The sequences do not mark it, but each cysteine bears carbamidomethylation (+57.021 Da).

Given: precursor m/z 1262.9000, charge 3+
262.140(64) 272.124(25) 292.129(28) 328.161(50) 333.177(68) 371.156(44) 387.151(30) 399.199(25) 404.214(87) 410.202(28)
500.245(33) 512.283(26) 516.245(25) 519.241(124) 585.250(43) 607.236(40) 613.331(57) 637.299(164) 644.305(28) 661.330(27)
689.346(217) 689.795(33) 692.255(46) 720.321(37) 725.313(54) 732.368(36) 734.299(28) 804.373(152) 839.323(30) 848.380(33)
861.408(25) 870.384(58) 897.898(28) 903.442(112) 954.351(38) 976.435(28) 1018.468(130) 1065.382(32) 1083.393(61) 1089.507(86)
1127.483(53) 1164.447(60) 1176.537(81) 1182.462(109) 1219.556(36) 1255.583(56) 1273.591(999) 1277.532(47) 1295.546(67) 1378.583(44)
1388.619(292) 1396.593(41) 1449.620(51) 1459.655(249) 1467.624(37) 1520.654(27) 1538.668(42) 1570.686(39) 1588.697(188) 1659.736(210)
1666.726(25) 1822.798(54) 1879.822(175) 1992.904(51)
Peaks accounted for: 262.140 (y2+), 333.177 (y3+), 404.214 (y4+), 519.241 (y5+), 689.346 (y7+), 804.373 (y8+), 903.442 (y9+), 1018.468 (y10+), 1089.507 (y11+), 1176.537 (y12+), 1273.591 (y13+), 637.299 (y13++), 1388.619 (y14+), 1459.655 (y15+), 1588.697 (y16+), 1659.736 (y17+), 1822.798 (y18+), 1879.822 (y19+), 1992.904 (y20+), 692.255 (b7+), 839.323 (b8+), 954.351 (b9+), 1083.393 (b10+), 1182.462 (b11+), 1295.546 (b12+), 1396.593 (b13+), 1467.624 (b14+), 1538.668 (b15+), 1666.726 (b16+), 1255.583 (y13-H2O+), 1570.686 (y16-H2O+), 1065.382 (b10-H2O+), 1164.447 (b11-H2O+), 1277.532 (b12-H2O+), 1378.583 (b13-H2O+), 1449.620 (b14-H2O+), 1520.654 (b15-H2O+), 292.129 (a3+), 272.124 (internal AEA), 328.161 (internal AQQ), 371.156 (internal ADPS), 387.151 (internal AEAD), 399.199 (internal AAQQ), 585.250 (internal PSADVD)
Proposed peptide: MTSEGADFDEVLTAAQQLGYAEADPSADVDGLDAADK (prob. 99%)
Formula: C159H244N40O65S | Calculated mass: 3785.6738 Da | Species: Synechocystis sp. | Observed mass: 3785.678 Da | Stretches of unproven order: M1-D7, G31-L32, D36-K37

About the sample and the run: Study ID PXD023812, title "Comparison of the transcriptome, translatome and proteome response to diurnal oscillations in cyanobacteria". Source organism: Synechocystis sp. PCC 6803 substr. GT-I. Conditions of this sample: strain: PCC 6803 substrain GT-I; material: cells; medium: BG-11; setting: turbidostat photobioreactor, artificial day-night light regime, 7% CO2. Proteolysis: trypsin. Measured on Q Exactive HF (HCD).